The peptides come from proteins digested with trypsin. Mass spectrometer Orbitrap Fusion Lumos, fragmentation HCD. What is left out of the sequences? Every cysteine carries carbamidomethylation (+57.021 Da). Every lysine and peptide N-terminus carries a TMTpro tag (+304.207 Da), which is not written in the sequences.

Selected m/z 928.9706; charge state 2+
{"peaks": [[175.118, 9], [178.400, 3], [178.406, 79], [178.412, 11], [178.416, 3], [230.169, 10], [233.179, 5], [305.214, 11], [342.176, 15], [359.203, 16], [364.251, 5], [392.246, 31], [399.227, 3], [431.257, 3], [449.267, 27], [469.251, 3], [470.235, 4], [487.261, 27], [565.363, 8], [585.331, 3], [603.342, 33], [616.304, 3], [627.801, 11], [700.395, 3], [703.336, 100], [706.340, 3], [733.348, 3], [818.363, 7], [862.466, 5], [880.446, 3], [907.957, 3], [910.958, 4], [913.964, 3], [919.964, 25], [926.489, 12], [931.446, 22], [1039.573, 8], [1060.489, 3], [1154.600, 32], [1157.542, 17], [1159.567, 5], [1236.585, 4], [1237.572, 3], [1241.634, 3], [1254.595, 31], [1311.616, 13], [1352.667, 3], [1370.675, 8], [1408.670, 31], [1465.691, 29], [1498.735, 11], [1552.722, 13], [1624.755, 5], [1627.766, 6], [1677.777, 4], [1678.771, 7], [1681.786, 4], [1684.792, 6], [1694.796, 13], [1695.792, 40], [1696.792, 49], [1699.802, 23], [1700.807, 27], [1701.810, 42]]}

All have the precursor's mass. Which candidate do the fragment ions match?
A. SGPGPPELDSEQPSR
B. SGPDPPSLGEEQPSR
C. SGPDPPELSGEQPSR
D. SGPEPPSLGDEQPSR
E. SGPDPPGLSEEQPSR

(A)

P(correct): 0.99
Fragment matches: {"y1": 175.12, "y3": 359.20, "y4": 487.26, "y5": 616.30, "y6": 703.34, "y7": 818.36, "y8": 931.45, "y9": 1060.49, "y10": 1157.54, "y11": 1254.60, "y11^2": 627.80, "y12": 1311.62, "y13": 1408.67, "y14": 1465.69, "y14^2": 733.35, "b1": 392.25, "b2": 449.27, "b4": 603.34, "b5": 700.40, "b7": 926.49, "b8": 1039.57, "b9": 1154.60, "b10": 1241.63, "b11": 1370.68, "b12": 1498.74, "y3-NH3": 342.18, "y4-H2O": 469.25, "y4-NH3": 470.24, "y11-H2O": 1236.59, "y11-NH3": 1237.57, "b2-H2O": 431.26, "b4-H2O": 585.33, "b11-H2O": 1352.67, "a1": 364.25, "precursor-H2O^2": 919.96, "tag ion": 305.21}